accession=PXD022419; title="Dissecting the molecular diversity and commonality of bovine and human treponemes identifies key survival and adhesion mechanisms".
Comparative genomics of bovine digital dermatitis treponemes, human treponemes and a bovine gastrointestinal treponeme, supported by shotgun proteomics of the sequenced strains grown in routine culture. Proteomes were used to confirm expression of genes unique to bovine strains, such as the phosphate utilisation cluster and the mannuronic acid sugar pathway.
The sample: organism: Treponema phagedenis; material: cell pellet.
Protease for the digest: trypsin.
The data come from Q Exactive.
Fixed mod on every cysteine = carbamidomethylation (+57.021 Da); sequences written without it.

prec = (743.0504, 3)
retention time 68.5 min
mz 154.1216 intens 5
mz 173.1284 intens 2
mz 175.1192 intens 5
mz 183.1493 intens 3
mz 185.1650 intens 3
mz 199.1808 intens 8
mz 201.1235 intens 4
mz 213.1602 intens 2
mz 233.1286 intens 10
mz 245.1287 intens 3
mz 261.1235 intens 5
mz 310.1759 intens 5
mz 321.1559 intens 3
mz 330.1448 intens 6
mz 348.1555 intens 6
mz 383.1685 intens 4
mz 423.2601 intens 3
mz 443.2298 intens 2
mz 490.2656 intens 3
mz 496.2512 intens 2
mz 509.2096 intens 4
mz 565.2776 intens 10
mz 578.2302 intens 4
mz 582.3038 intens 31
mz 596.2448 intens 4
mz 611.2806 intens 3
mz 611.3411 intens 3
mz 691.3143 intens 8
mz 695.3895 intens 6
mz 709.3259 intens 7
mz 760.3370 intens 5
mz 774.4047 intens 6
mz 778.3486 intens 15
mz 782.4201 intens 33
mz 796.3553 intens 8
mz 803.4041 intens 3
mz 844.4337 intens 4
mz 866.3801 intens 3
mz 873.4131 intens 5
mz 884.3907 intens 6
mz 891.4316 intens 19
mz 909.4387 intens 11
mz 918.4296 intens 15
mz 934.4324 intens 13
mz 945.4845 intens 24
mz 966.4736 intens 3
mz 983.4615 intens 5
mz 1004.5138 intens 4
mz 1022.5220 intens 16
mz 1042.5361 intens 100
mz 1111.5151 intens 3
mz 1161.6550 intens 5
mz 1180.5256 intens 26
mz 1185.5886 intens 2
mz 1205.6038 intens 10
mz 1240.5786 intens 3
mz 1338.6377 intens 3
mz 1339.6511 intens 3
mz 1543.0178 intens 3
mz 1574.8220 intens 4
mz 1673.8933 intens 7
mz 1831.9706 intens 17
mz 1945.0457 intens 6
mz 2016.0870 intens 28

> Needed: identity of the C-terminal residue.
Arginine (R).

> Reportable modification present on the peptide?
The answer is no.

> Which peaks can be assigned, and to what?
173.13 [internal-SI-CO], 175.12 [y1], 201.12 [internal-SI], 233.13 [internal-YP-CO], 245.13 [internal-PF], 261.12 [internal-YP], 321.16 [y2-NH3], 330.14 [internal-PYS-H2O], 348.16 [internal-PYS], 509.21 [b4], 565.28 [y4-NH3], 578.23 [b5-H2O], 582.30 [y4], 596.24 [b5], 691.31 [b6-H2O], 695.39 [y5], 709.33 [b6], 778.35 [b7-H2O], 782.42 [y6], 796.36 [b7], 891.43 [b8-H2O], 909.44 [b8], 945.48 [y7], 1004.51 [b9-H2O], 1022.52 [b9], 1042.54 [y8], 1185.59 [b10], 1205.60 [y9]

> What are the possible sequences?
1. ENHQSISLLYPYSIPFYR, 90%
Further peaks fit a co-eluting peptide: ALREEGFDFDICYTSYLK, charge 3, m/z 743.02; its peaks: 423.26 [y3], 611.34 [y5], 774.40 [y6], 803.40 [b7], 918.43 [b8], 934.43 [y7], 1180.53 [b10]